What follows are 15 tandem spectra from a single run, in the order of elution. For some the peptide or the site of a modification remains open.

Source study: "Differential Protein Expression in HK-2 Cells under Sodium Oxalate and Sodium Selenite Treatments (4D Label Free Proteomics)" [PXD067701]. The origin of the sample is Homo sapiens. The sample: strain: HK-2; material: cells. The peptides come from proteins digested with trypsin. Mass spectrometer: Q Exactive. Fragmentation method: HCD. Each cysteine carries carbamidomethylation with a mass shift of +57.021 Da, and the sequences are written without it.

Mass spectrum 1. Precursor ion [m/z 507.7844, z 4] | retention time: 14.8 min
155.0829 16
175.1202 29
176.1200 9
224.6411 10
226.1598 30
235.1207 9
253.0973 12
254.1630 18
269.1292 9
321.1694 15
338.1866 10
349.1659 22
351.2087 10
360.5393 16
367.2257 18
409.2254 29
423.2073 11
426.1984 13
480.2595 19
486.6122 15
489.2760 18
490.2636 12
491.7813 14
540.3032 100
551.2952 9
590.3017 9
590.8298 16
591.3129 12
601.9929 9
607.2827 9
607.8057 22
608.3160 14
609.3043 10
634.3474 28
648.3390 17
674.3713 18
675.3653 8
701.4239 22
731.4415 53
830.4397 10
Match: PKPGGGPGLSTPGGHPKPPHR, 90%
Fragment annotation: 155.0829 PG internal, 175.1202 y1, 226.1598 b2, 235.1207 HP internal, 269.1292 PGGG internal, 349.1659 PGGH internal, 360.5393 y10^3+, 423.2073 PGGGPG internal, 491.7813 y9^2+, 540.3032 y10^2+, 590.8298 y11^2+, 634.3474 y12^2+, 731.4415 y6

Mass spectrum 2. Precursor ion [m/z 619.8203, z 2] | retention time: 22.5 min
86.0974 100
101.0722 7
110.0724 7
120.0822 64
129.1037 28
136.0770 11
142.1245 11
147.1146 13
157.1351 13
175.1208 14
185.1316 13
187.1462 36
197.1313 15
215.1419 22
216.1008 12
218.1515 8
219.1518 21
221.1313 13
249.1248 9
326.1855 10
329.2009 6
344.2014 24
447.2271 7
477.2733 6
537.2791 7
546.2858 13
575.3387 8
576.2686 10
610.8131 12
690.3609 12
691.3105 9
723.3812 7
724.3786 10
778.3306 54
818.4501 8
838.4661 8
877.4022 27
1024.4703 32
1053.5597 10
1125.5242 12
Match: FGTDKDVFGPR, 90%
Fragment annotation: 120.0822 imm. F, 175.1208 y1, 329.2009 y3, 537.2791 y10-H2O^2+, 546.2858 y10^2+, 575.3387 y5, 610.8131 precursor-H2O^2+, 690.3609 y6, 818.4501 y7

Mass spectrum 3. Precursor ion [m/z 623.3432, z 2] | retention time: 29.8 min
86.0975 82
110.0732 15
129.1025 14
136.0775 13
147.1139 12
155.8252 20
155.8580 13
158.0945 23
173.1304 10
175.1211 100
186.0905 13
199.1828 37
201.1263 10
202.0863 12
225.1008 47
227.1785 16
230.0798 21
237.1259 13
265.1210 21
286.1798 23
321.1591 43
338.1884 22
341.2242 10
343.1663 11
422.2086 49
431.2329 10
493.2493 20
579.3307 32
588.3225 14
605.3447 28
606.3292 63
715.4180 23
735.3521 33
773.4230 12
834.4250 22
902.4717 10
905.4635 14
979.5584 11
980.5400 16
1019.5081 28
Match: LINAVEASCIR, 99%
Fragment annotation: 86.0975 imm. L/I, 158.0945 y1-NH3, 175.1211 y1, 199.1828 a2, 227.1785 b2, 341.2242 b3, 735.3521 y6, 834.4250 y7, 905.4635 y8, 1019.5081 y9

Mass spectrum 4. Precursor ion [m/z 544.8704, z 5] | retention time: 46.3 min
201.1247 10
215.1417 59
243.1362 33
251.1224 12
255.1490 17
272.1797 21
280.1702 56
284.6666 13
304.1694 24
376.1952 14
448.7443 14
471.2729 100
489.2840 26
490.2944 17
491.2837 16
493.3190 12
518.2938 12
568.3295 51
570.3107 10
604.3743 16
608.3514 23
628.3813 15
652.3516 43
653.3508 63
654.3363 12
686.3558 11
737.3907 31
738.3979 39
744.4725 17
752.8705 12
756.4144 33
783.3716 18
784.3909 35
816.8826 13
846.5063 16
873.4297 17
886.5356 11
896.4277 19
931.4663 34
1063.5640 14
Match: TVLSAN[Deamidated]ADHMAQIEGLMDDVDFKAK, 35%; else TVLSANADHMAQ[Deamidated]IEGLMDDVDFKAK, 10%
Fragment annotation (first sequence): 201.1247 b2, 493.3190 y4, 608.3514 y5

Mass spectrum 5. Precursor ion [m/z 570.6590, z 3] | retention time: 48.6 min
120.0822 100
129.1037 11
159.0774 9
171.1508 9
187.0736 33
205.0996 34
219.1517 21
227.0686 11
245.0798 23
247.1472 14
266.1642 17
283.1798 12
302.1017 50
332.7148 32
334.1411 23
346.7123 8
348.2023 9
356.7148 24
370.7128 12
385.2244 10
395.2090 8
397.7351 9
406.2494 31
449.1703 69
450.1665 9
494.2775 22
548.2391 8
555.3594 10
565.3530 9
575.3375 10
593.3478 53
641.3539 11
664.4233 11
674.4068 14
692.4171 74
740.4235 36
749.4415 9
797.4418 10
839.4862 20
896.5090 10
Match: not identified

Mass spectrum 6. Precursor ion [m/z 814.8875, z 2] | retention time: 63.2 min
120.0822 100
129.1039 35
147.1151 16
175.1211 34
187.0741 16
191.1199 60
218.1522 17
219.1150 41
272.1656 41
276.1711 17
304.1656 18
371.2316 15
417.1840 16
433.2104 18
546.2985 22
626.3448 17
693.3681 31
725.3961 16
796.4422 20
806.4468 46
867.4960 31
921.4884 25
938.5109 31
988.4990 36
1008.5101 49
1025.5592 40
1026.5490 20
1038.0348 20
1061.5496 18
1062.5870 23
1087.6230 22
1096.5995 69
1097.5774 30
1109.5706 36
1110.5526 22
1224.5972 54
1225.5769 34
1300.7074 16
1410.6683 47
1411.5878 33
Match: FAGEDTSDLFLEER, 99%
Fragment annotation: 120.0822 imm. F, 175.1211 y1, 191.1199 a2, 219.1150 b2, 304.1656 y2, 433.2104 y3, 546.2985 y4, 693.3681 y5, 806.4468 y6, 921.4884 y7, 1008.5101 y8, 1109.5706 y9, 1224.5972 y10, 1410.6683 y12

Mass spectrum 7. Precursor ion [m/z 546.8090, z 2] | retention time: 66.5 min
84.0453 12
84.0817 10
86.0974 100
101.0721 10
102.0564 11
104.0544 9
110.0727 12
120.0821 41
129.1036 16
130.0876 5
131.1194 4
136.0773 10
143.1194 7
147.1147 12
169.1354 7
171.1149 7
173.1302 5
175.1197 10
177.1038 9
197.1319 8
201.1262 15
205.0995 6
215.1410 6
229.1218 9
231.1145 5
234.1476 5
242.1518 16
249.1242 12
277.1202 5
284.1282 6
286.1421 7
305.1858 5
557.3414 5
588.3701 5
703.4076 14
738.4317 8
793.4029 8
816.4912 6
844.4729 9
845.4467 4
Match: EFIDGILASK, 95%
Fragment annotation: 84.0453 imm. E-H2O, 84.0817 imm. K-NH3, 86.0974 imm. L/I, 102.0564 a1, 120.0821 imm. F, 129.1036 y1-H2O, 130.0876 y1-NH3, 143.1194 GI-CO internal, 147.1147 y1, 171.1149 GI internal, 201.1262 ID-CO internal, 229.1218 ID internal, 234.1476 y2, 249.1242 a2, 277.1202 b2, 286.1421 IDG internal, 305.1858 y3, 703.4076 y7, 816.4912 y8

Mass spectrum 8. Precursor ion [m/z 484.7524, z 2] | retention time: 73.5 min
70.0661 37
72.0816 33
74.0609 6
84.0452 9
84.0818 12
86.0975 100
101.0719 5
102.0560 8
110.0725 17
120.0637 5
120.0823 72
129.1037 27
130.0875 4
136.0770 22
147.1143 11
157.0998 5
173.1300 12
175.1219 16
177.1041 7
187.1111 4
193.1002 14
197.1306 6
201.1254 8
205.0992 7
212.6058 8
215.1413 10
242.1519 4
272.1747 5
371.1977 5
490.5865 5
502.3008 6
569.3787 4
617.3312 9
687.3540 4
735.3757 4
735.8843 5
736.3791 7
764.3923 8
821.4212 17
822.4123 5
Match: FGFDDLVR, 85%
Fragment annotation: 72.0816 imm. V, 86.0975 imm. L/I, 120.0823 imm. F, 175.1219 y1, 177.1041 a2, 205.0992 b2, 502.3008 y4, 617.3312 y5, 764.3923 y6, 821.4212 y7

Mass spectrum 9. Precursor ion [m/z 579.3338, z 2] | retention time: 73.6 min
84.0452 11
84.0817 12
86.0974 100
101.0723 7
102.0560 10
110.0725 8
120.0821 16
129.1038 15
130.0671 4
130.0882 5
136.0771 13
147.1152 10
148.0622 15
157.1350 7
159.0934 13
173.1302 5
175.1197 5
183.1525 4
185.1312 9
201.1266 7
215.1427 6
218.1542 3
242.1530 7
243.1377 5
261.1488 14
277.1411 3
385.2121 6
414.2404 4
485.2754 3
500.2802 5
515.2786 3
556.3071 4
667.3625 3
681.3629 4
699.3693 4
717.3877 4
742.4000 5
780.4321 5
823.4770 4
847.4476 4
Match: ALEAVGGTVVLE, 85%
Fragment annotation: 84.0452 imm. E-H2O, 86.0974 imm. L/I, 102.0560 imm. E, 148.0622 y1, 157.1350 a2, 173.1302 TV-CO internal, 185.1312 b2, 201.1266 TV internal, 243.1377 y2-H2O, 261.1488 y2, 385.2121 b4, 681.3629 b8-H2O, 699.3693 b8, 780.4321 b9-H2O

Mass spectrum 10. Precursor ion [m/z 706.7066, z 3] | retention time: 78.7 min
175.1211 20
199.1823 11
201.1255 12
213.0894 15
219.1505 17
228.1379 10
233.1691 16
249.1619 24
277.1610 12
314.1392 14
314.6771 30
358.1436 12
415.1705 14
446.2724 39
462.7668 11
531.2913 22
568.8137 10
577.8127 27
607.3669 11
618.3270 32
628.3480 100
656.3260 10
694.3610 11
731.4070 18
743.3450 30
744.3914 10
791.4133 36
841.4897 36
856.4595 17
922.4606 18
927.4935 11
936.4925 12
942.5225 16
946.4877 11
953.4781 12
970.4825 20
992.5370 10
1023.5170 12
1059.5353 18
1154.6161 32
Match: VFGTSTHTLDISQLGDLGTR, 85%
Fragment annotation: 175.1211 y1, 219.1505 a2, 446.2724 y4, 618.3270 y6, 694.3610 b13^2+, 731.4070 y7, 927.4935 y18-H2O^2+, 936.4925 y18^2+, 946.4877 y9, 1059.5353 b10

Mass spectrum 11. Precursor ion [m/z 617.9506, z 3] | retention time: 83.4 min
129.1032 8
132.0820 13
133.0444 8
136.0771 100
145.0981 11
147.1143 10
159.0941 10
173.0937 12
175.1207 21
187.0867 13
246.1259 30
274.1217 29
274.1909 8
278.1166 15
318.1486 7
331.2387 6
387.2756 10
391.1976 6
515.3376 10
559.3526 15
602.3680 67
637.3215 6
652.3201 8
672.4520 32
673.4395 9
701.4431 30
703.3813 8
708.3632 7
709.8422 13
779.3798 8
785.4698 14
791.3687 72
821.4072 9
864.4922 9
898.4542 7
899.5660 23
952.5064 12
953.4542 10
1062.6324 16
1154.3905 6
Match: YDAASYICEAAFDEVK, 75%
Fragment annotation: 129.1032 y1-H2O, 133.0444 imm. C(cam), 136.0771 imm. Y, 147.1143 y1, 637.3215 y5, 708.3632 y6, 779.3798 y7

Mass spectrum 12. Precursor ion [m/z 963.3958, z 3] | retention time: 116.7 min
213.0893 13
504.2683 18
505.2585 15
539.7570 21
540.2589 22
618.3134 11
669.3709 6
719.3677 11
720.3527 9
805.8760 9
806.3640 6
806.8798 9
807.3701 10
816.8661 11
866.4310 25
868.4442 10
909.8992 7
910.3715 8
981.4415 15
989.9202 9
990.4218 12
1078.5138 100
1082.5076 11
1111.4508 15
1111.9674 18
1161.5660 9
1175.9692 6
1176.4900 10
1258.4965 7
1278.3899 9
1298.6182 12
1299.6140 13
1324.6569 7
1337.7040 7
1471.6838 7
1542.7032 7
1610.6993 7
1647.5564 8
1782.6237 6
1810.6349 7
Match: none found

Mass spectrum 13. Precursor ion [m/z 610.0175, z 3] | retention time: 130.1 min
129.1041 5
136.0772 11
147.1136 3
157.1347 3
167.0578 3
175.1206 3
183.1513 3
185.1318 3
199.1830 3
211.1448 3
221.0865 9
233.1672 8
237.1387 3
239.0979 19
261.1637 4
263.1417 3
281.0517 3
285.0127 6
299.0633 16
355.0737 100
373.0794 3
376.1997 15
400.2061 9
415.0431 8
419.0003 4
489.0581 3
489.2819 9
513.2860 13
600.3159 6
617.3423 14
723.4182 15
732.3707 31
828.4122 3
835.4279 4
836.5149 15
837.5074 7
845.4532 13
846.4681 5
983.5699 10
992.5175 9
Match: VHYLPILFIDQLSNR, 99%
Fragment annotation: 136.0772 imm. Y, 175.1206 y1, 183.1513 LP-CO internal, 211.1448 LP internal, 233.1672 LF-CO internal, 237.1387 b2, 261.1637 LF internal, 376.1997 y3, 400.2061 b3, 489.2819 y4, 513.2860 b4, 600.3159 y5-NH3, 617.3423 y5, 723.4182 b6, 732.3707 y6, 828.4122 y7-NH3, 836.5149 b7, 845.4532 y7, 983.5699 b8, 992.5175 y8

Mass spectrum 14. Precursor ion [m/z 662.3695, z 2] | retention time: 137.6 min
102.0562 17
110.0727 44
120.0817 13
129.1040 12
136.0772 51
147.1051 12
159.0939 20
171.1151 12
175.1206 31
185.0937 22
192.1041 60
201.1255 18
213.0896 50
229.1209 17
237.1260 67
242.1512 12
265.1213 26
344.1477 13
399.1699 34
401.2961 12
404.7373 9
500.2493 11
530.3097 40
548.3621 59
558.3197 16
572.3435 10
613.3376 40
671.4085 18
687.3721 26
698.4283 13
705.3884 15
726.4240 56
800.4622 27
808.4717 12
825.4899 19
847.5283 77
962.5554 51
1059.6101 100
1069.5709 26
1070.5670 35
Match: YTPDWIFLLR, 99%
Fragment annotation: 120.0817 imm. F, 136.0772 imm. Y, 159.0939 imm. W, 175.1206 y1, 185.0937 PD-CO internal, 213.0896 PD internal, 237.1260 a2, 265.1213 b2, 399.1699 PDW internal, 401.2961 y3, 530.3097 y8^2+, 548.3621 y4, 847.5283 y6, 962.5554 y7, 1059.6101 y8

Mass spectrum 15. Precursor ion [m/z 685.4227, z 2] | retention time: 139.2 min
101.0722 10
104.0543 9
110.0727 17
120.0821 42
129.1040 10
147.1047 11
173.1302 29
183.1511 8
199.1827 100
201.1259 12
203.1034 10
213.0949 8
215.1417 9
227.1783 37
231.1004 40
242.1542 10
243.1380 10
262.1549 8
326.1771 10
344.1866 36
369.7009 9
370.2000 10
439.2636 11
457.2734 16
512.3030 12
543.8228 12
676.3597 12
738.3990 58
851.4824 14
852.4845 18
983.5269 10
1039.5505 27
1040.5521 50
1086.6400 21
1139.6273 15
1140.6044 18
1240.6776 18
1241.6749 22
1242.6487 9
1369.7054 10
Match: GGELLDKILRQK, 25%; else GIIPGLSSIFLPR, 20%
The evidence is split between these peptides.
Fragment annotation (first sequence): 101.0722 imm. Q